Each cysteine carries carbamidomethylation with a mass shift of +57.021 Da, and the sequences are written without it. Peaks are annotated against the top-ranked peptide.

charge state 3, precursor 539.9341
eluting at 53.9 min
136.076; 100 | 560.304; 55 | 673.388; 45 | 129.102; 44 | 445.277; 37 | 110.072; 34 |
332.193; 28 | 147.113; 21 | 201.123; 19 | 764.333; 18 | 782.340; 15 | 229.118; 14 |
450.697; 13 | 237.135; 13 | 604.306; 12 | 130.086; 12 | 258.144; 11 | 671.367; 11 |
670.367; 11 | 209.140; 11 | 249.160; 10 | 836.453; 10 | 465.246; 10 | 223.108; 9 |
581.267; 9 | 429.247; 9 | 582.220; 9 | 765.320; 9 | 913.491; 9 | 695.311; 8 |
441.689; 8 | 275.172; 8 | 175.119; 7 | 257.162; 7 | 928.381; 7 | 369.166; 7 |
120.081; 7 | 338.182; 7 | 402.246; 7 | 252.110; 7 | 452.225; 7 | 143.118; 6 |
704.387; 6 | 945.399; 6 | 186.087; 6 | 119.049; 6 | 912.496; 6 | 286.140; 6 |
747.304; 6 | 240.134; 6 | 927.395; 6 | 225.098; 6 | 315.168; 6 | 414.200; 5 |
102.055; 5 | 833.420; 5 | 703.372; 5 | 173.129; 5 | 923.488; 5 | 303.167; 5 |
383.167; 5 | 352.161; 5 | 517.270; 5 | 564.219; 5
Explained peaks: y1 147.113; y2 275.172; y3 332.193; y4 445.277; y5 560.304; y6 673.388; y7 836.453; y8 923.488; b2 201.123; b3 338.182; b4 452.225; b5 581.267; b6 695.311; b7 782.340; b8 945.399; y1-H2O 129.102; y1-NH3 130.086; y2-H2O 257.162; y2-NH3 258.144; y3-NH3 315.168; b7-H2O 764.333; b7-NH3 765.320; b8-H2O 927.395; b8-NH3 928.381; a2 173.129; internal GQ 186.087; internal SH 225.098; internal ID 229.118; internal HN 252.110; internal DLG 286.140; internal DLGQ 414.200; Imm-E 102.055; Imm-H 110.072; Imm-Y 136.076
Candidate sequences:
1. LSHNENSYIDLGQK (99%)
Modified residues: none | Calculated monoisotopic mass: 1616.7794 Da | Precursor error: +0.6 ppm | Explained intensity: 72% | Bonds covered: 12 of 13 | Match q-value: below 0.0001 | Species: Helicobacter cinaedi | Neutral mass: 1616.780 Da

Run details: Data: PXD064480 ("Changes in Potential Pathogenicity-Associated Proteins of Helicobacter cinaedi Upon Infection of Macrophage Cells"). The sample analysed here came from Helicobacter cinaedi CCUG 18818 = ATCC BAA-847. Recorded for this sample: strain: ATCC BAA-847. The proteins were cleaved with trypsin. The experiment used Q Exactive HF as its mass spectrometer.